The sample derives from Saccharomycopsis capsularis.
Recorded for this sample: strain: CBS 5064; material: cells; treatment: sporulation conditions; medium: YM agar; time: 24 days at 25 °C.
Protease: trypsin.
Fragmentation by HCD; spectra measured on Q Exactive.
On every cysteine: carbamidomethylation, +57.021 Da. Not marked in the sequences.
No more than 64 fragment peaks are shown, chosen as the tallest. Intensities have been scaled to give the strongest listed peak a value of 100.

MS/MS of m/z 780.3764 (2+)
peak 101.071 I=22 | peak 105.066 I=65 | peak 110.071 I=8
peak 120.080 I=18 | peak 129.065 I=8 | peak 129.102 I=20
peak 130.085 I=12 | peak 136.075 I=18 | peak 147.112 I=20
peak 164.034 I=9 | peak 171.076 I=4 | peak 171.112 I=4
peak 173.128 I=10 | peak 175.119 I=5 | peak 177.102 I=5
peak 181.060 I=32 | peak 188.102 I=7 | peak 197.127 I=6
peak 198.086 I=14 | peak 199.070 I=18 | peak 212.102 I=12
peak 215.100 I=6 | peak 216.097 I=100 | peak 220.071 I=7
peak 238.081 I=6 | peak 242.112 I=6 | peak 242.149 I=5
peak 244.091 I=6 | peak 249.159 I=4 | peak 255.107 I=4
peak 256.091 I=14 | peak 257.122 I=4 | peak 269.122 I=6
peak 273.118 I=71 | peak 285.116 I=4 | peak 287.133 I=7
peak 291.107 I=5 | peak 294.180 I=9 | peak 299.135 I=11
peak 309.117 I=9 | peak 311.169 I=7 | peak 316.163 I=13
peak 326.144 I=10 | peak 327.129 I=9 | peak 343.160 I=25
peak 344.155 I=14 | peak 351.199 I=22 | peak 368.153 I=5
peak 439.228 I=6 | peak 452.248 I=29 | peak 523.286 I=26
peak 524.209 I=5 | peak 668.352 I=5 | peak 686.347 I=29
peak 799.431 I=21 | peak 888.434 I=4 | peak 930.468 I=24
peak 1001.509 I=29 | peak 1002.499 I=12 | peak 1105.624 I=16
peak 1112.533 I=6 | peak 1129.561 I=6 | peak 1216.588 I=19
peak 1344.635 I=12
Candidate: SQGASQAMLYATGFK (confident)
PTMs: none; Monoisotopic mass: 1558.7450 Da; Precursor error: -4.3 ppm; Share of listed intensity explained: 67%; Cleavages seen: 13 of 14; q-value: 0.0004; Protein: dihydroxy-acid dehydratase (DASC09_048120, A0AAV5QSD2); Protein positions: 37-51; Measured neutral mass: 1558.738 Da; Order not shown by the fragments: S1-Q2
Marked peaks: 216.097 b(2) | 273.118 b(3) | 1001.509 y(9) | 452.248 y(4) | 686.347 y(6) | 523.286 y(5) | 930.468 y(8) | 351.199 y(3) | 101.071 immonium Q | 799.431 y(7) | 147.112 y(1) | 129.102 y(1)-H2O | 1216.588 y(11) | 136.075 immonium Y | 199.070 b(2)-NH3 | 120.080 immonium F | 256.091 b(3)-NH3 | 198.086 b(2)-H2O | 344.155 b(4) | 316.163 a(4) | 1344.635 y(13) | 130.085 y(1)-NH3 | 326.144 b(4)-H2O | 327.129 b(4)-NH3 | 294.180 y(2) | 129.065 internal GA | 287.133 internal ASQ | 188.102 a(2) | 1129.561 y(10) | 269.122 internal ASQ-H2O | 1112.533 y(10)-NH3 | 257.122 internal QGA | 255.107 b(3)-H2O